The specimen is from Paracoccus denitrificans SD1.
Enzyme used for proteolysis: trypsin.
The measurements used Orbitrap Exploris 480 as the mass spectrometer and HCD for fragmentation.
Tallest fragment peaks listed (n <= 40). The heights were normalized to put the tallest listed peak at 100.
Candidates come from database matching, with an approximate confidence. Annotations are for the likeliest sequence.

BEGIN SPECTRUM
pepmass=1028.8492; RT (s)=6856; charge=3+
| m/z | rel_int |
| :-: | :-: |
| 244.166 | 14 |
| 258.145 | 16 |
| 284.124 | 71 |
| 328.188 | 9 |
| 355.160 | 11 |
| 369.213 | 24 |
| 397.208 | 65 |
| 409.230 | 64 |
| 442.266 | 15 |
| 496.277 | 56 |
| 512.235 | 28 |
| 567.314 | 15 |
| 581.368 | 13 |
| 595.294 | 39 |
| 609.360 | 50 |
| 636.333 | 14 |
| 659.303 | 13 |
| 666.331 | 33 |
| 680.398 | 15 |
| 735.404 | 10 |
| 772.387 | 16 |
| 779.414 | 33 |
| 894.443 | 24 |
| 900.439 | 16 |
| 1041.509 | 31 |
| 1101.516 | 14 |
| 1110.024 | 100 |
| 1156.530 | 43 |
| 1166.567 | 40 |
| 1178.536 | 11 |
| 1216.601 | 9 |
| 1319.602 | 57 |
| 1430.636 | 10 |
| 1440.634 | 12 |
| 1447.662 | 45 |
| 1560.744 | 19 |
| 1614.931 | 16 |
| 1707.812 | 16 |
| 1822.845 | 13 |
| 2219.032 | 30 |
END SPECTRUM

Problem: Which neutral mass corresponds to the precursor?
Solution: Evaluating 3 × (m/z − 1.00728) gives 3083.526 Da.

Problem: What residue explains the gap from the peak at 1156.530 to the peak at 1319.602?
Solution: Observed difference: 163.072. Matching residue: tyrosine (Y). Residue mass: 163.063.

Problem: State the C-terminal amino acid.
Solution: That is arginine (R).

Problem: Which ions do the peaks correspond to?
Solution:
- y3, 409.23
- y5, 595.29
- y6, 666.33
- y7, 779.41
- y8, 894.44
- y9, 1041.51
- y10, 1156.53
- y11, 1319.60
- y12, 1447.66
- y13, 1560.74
- y14, 1707.81
- y15, 1822.85
- y19, 2219.03
- y19++, 1110.02
- y20++, 1166.57
- b3, 258.15
- y12-NH3, 1430.64
- y19-NH3++, 1101.52
- b7-H2O, 636.33
- b8-H2O, 735.40
- int PAD, 284.12
- int DLV, 328.19
- int APAD, 355.16
- int PADL, 397.21
- int PADLV, 496.28
- int PEGLD, 512.24
- int PADLVL, 609.36
- int PEGLDF, 659.30

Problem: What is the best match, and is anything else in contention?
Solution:
  SVAPADLVLPEGLDFLQYDFDLAGEPHR (99%)

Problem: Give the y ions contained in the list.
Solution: y3, y5, y6, y7, y8, y9, y10, y11, y12, y13, y14, y15, y19 and y20.

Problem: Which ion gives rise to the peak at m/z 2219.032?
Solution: Assignment for m/z 2219.032: y19, i.e. the last 19 residues (PEGLDFLQYDFDLAGEPHR), charge 1+.

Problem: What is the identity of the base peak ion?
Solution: m/z 1110.024 is identified as y19++, representing the last 19 residues (PEGLDFLQYDFDLAGEPHR), charge 2+.